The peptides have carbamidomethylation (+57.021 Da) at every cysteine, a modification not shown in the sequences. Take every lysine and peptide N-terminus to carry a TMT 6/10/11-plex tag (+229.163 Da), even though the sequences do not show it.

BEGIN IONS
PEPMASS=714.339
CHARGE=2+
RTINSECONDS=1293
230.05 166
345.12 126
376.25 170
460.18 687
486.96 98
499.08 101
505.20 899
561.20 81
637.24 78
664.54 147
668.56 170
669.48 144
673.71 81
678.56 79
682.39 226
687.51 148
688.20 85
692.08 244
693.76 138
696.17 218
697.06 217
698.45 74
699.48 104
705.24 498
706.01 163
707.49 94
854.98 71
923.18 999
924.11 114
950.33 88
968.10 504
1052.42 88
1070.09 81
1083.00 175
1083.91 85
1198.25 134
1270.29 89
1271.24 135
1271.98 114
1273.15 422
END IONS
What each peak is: y(1) (376.25); y(2) (505.20); y(4) (707.49); y(6) (968.10); b(1) (345.12); b(2) (460.18); b(3) (561.20); b(6) (923.18); b(7) (1052.42); y(6)-H2O (950.33); precursor-H2O²⁺ (705.24); b(6) M+1 (924.11)
Peptide candidates: {"DDTCSDEK": "very strong, 99%"}
PTMs: only the fixed ones
Molecular formula: C51[13C]8H96N12[15N]2O24S
Explained intensity: 52%
From protein: Transitional endoplasmic reticulum ATPase (Vcp, Q01853)
Protein positions: 74-81
Precursor neutral mass: 1426.663 Da
Peptide ends: one end was not made by the enzyme

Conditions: Origin (species): Mus musculus. Sample conditions: material: jejunal tissue. The digesting enzyme was trypsin. Instrument = Orbitrap Fusion Lumos; fragmentation = CID. Fragment tolerance: 0.5 m/z.